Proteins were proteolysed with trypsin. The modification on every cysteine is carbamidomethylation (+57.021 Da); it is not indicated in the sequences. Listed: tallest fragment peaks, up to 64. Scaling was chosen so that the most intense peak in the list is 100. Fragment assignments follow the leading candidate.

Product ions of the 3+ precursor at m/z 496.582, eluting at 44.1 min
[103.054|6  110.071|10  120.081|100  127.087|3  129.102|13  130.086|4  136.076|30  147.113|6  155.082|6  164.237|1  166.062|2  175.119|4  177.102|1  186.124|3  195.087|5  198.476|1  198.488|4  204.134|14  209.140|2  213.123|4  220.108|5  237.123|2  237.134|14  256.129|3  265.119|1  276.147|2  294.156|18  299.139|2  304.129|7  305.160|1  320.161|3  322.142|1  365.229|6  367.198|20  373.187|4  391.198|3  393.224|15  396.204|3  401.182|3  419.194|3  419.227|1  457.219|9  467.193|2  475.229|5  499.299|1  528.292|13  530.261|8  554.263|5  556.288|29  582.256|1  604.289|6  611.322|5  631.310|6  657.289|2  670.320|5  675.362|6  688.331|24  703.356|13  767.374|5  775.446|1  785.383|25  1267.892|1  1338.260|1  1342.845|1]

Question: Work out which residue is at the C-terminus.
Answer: Lysine (K).

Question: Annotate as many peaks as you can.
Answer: 147.113 = y1, 204.134 = y2, 367.198 = y3, 530.261 = y4, 631.310 = y5, 688.331 = y6, 785.383 = y7, 237.134 = b2, 294.156 = b3, 393.224 = b4, 556.288 = b5, 703.356 = b6, 129.102 = y1-H2O, 130.086 = y1-NH3, 186.124 = y2-H2O, 670.320 = y6-H2O, 767.374 = y7-H2O, 276.147 = b3-H2O, 209.140 = a2, 365.229 = a4, 528.292 = a5, 675.362 = a6, 127.087 = int(PG-CO), 155.082 = int(PG), 195.087 = int(HG), 237.123 = int(TY-CO), 256.129 = int(PGT), 265.119 = int(TY), 304.129 = int(GTY-H2O), 320.161 = int(GVY), 322.142 = int(GTY), 419.194 = int(PGTY), 457.219 = int(HGVY), 582.256 = int(PGTYY), 110.071 = imm H, 120.081 = imm F, 136.076 = imm Y

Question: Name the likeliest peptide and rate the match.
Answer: {"VHGVYFPGTYYGK": "99%"}